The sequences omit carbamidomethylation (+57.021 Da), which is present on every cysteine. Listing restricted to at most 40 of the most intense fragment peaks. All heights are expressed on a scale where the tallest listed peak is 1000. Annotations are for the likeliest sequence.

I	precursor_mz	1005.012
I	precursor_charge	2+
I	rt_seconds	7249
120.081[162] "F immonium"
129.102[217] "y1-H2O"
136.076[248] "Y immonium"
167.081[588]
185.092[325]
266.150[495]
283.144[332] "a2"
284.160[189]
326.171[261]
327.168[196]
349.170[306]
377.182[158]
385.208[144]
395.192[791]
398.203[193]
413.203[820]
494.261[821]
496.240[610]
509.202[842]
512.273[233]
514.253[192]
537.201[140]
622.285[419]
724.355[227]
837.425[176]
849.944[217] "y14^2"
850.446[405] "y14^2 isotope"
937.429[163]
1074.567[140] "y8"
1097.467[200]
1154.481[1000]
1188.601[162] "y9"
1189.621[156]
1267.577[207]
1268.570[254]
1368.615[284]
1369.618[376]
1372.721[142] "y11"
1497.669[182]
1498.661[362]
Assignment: YFPTQALNFAFK[+27.9949]DKYK (confidence 0.15); alternatively YFPTQALNFAFKDK[+27.9949]YK (confidence 0.10); alternatively YFPTQALNFAFKDKYK[+27.9949] (confidence 0.10)
The doubt is over which residue is modified.

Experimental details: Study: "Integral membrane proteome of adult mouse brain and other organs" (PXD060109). Sample: Mus musculus. Conditions of this sample: genotype: wild type; material: skeletal muscle; extract: integral membrane fraction (carbonate-extracted); time: adult. Protease used: trypsin.